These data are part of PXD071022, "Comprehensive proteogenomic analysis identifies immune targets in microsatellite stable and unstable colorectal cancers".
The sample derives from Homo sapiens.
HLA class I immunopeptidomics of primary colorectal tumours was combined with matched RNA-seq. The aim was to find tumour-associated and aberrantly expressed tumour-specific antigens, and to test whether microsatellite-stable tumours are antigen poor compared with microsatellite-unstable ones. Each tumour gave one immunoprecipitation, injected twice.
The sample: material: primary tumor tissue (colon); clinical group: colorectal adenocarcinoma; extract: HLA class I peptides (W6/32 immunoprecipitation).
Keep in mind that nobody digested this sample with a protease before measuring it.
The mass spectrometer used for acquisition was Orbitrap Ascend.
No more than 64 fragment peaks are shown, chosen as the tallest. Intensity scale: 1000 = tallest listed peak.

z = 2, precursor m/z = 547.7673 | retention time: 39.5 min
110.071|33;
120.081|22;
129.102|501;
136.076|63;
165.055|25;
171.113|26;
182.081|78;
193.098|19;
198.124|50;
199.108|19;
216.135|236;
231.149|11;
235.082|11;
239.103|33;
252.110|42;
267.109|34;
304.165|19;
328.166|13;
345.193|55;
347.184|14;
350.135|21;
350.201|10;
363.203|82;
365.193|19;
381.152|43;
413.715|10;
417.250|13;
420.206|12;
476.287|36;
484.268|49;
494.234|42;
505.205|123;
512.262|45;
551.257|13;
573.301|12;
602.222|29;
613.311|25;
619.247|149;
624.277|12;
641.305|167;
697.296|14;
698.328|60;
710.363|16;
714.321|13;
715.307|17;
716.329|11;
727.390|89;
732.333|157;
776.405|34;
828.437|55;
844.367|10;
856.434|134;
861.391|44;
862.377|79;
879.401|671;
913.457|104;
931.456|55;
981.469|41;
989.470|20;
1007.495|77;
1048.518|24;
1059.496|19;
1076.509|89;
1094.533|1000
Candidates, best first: {"SKFLNHEGY": "near certain, 99%"}
PTMs: none
Chemical formula: C50H71N13O15
Mass error: +0.7 ppm
Bonds covered: 8 of 8
From protein: RING finger and SPRY domain-containing protein 1 (RSPRY1, Q96DX4)
Residues: 382-390
Species: Homo sapiens
Order not fixed by the main ion series: none
Fragment matches:
182.08 → y1
239.10 → y2
505.21 → y4
619.25 → y5
732.33 → y6
879.40 → y7
1007.50 → y8
216.14 → b2
363.20 → b3
476.29 → b4
727.39 → b6
856.43 → b7
913.46 → b8
350.14 → y3-H2O
602.22 → y5-NH3
714.32 → y6-H2O
715.31 → y6-NH3
861.39 → y7-H2O
862.38 → y7-NH3
198.12 → b2-H2O
199.11 → b2-NH3
345.19 → b3-H2O
573.30 → b5-NH3
710.36 → b6-NH3
420.21 → b7-NH3^2
828.44 → a7
1094.53 → parent
252.11 → internal-NH
267.11 → internal-HE
365.19 → internal-LNH
381.15 → internal-NHE
494.23 → internal-LNHE
512.26 → internal-FLNH
110.07 → Imm-H
120.08 → Imm-F
136.08 → Imm-Y